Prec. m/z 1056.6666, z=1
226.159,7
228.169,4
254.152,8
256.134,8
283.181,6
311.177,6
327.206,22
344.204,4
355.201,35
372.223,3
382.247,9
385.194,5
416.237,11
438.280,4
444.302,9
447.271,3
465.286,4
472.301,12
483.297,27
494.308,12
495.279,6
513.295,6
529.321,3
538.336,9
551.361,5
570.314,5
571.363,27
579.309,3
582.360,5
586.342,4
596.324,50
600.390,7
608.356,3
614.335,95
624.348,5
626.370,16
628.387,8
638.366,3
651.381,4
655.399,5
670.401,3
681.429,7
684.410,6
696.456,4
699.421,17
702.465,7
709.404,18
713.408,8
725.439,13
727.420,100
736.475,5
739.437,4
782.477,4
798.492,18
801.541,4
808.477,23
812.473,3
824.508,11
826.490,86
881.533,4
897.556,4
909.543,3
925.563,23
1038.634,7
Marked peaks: 228.169: int VK, 254.152: int PGV, 256.134: b3+, 327.206: a4+, 344.204: int MIV, 355.201: b4+, 382.247: int PGVK, 416.237: int GVKM, 465.286: b5-H2O+, 472.301: int VKMI, 483.297: b5+, 513.295: int PGVKM, 586.342: a6+, 596.324: b6-H2O+, 614.335: b6+, 626.370: int PGVKMI, 699.421: a7+, 702.465: y6+, 709.404: b7-H2O+, 727.420: b7+, 798.492: a8+, 801.541: y7+, 808.477: b8-H2O+, 826.490: b8+, 897.556: a9+, 925.563: b9+, 1038.634: precursor-H2O+
Best candidate: TPGVKMIVVL (secure, 99%)
Modifications: none; Calculated mass: 1055.6413 Da; Share of listed intensity explained: 73%; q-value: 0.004; Precursor neutral mass: 1055.659 Da; Residues the ladder does not order: T1-G3

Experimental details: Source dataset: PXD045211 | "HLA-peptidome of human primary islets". The sample was sourced from Homo sapiens. Sample details: material: pancreatic islets; clinical group: non-diabetic donor; treatment: none (untreated); extract: HLA class I-bound peptides (W6/32 immunoprecipitation). Peptides analyzed as is, no protease digest. Spectrometer: timsTOF SCP.